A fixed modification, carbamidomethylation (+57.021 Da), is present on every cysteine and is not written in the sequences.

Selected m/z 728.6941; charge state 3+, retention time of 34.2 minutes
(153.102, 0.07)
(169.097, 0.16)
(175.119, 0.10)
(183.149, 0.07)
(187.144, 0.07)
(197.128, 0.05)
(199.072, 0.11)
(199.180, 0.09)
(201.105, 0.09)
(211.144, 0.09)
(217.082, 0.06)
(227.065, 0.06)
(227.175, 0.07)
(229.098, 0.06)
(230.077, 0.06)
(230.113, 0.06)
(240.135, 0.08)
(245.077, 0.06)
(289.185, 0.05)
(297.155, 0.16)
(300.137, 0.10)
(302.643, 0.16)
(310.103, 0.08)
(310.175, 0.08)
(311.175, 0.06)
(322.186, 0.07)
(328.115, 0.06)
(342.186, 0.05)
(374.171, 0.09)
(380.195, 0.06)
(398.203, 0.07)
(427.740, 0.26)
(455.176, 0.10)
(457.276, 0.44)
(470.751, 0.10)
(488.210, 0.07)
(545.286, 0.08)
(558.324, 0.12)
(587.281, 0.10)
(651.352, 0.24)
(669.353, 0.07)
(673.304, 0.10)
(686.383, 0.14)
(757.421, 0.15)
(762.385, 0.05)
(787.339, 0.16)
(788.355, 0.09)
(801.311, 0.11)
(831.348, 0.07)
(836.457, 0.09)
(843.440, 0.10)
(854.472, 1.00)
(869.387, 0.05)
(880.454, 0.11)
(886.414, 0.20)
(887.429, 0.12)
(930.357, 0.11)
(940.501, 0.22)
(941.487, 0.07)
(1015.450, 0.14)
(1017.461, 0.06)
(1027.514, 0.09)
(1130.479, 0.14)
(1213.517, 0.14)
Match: MPAPFENVEDTVPAQTPAAAK, confident, 99%
PTMs: none
Molecular formula: C96H150N24O32S
Matched intensity: 61%
Cleavages seen: 13 of 20
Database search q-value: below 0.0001
Residues whose order the peaks leave open: M1-P2, P4-E6, T11-V12, P17-A18, A19-K21
Identified fragments: 289.185 -> y3+, 457.276 -> y5+, 558.324 -> y6+, 686.383 -> y7+, 757.421 -> y8+, 854.472 -> y9+, 427.740 -> y9++, 229.098 -> b2+, 300.137 -> b3+, 673.304 -> b6+, 787.339 -> b7+, 886.414 -> b8+, 1015.450 -> b9+, 1130.479 -> b10+, 669.353 -> y7-NH3+, 836.457 -> y9-H2O+, 869.387 -> b8-NH3+, 1213.517 -> b11-H2O+, 201.105 -> a2+, 169.097 -> int. PA, 197.128 -> int. VP, 199.072 -> int. DT-H2O, 217.082 -> int. DT, 227.065 -> int. ED-H2O, 230.113 -> int. QT, 240.135 -> int. PAA, 245.077 -> int. ED, 297.155 -> int. PAQ, 374.171 -> int. PFE, 398.203 -> int. PAQT, 488.210 -> int. PFEN, 587.281 -> int. PFENV
Probable co-eluting peptide: FGHNETDEPMFTQPLMYK, 3+, precursor 729.00. Ions: 310.175 -> y2+, 651.352 -> y5+, 801.311 -> b7+, 880.454 -> y7+, 930.357 -> b8+

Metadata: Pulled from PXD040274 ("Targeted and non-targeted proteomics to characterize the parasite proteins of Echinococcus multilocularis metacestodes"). The sample derives from Echinococcus multilocularis. Sample details: material: metacestode vesicle tissue; method: nanoLC C18, Q Exactive, data-dependent label-free. For digestion, trypsin was used. Fragment ions were generated by HCD.